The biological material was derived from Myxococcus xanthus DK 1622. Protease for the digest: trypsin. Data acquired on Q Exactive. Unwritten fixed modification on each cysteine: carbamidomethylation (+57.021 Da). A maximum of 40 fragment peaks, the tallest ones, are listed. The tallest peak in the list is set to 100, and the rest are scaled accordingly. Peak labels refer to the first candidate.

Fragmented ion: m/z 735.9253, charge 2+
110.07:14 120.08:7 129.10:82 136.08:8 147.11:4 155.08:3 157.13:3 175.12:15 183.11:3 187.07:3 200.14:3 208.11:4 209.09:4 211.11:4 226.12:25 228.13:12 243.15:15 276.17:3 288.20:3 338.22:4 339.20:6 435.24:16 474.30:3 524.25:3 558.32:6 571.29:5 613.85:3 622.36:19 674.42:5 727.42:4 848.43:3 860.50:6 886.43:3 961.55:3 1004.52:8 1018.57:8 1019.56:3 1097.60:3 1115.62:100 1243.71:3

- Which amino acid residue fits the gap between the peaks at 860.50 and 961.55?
  They sit 101.05 apart, and that matches threonine (T) (residue mass 101.05).

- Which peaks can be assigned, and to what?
  y(1) +R (175.12), y(2) +L (288.20), y(4) +SV (474.30), y(6) +TV (674.42), y(7) +W (860.50), y(8) +T (961.55), y(9) +G (1018.57), y(10) +P (1115.62), y(10)++ (558.32), y(11) +K (1243.71), y(11)++ (622.36), b(2) +LN (228.13), y(10)-H2O (1097.60), y(11)-NH3++ (613.85), b(2)-NH3 (211.11), b(3)-H2O (338.22), b(3)-NH3 (339.20), a(2) (200.14), int. PG (155.08), int. NK (243.15)

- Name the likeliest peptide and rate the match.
  - LNKPGTWTVSVLR, 99%

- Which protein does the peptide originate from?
  DUF2914 domain-containing protein (MXAN_0703, Q1DEF2), residues 141 to 153.

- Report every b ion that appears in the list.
  b2.

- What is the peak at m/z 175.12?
  Peak at m/z 175.12, assigned y(1): the last residue (R), charge 1+.